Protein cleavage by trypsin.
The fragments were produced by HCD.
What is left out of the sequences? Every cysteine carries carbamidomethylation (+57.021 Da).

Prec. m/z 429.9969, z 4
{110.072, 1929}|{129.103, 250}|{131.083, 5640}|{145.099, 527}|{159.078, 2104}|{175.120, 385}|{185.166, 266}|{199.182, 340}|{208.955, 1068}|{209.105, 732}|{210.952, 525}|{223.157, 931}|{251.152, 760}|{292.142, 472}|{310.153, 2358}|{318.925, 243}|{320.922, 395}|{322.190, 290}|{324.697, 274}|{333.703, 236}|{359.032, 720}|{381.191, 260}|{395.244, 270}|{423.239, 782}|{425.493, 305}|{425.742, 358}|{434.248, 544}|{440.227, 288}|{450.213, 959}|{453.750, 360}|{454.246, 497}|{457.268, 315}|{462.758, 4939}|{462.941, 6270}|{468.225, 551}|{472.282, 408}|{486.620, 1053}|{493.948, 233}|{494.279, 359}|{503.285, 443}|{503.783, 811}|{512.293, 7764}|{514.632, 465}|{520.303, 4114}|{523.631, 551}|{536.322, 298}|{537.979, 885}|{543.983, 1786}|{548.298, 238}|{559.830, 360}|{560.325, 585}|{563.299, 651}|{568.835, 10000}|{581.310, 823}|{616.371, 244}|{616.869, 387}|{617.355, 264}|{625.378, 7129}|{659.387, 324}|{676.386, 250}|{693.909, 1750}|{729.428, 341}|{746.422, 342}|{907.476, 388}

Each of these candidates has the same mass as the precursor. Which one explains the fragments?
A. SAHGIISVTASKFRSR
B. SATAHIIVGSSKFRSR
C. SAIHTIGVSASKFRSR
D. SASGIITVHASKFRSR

B, sequence SATAHIIVGSSKFRSR.

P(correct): 0.99
Marked peaks: {"y1": 175.120, "y7(2+)": 434.248, "y8(2+)": 462.758, "y9(2+)": 512.293, "y10(2+)": 568.835, "y11(2+)": 625.378, "y12(2+)": 693.909, "y12(3+)": 462.941, "y13(2+)": 729.428, "y13(3+)": 486.620, "y14(3+)": 520.303, "y15(3+)": 543.983, "b2": 159.078, "b5": 468.225, "b6": 581.310, "b9(2+)": 425.742, "y4-NH3": 548.298, "y8-NH3": 907.476, "y8-H2O(2+)": 453.750, "y8-NH3(2+)": 454.246, "y9-H2O(2+)": 503.285, "y9-NH3(2+)": 503.783, "y10-H2O(2+)": 559.830, "y10-NH3(2+)": 560.325, "y11-H2O(2+)": 616.371, "y11-NH3(2+)": 616.869, "b5-H2O": 450.213, "b6-H2O": 563.299, "b7-H2O": 676.386, "a2": 131.083, "a5": 440.227, "precursor-H2O(4+)": 425.493, "internal AH": 209.105, "internal HI-CO": 223.157, "internal HI": 251.152, "internal TAH-H2O": 292.142, "internal TAH": 310.153, "internal AHI": 322.190, "internal ATAH": 381.191, "internal TAHI": 423.239, "Imm-H": 110.072}